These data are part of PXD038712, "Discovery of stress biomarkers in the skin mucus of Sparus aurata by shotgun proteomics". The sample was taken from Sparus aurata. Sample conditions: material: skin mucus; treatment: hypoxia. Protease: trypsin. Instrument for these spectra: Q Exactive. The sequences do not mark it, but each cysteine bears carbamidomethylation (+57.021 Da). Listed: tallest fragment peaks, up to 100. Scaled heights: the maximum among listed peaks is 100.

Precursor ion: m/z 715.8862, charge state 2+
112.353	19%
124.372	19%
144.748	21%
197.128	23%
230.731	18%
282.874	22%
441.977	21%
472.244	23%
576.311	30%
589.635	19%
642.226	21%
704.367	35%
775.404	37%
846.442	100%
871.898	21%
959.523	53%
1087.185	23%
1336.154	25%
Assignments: y8 at 846.442; y9 at 959.523; y7 at 775.404; y6 at 704.367; y5 at 576.311; b2-H2O at 197.128; b4 at 472.244
Suggested sequence: ITEQLAAQNSSLR
P(correct): 90%
Elemental formula: C59H103N19O22
Mass error: +3.7 ppm
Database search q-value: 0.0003
Protein match: B-TFIID TATA-box binding protein associated factor 1 (BTAF1, A0A671V446)
Precursor neutral mass: 1429.758 Da
Residues whose order the peaks leave open: I1-Q4, N9-R13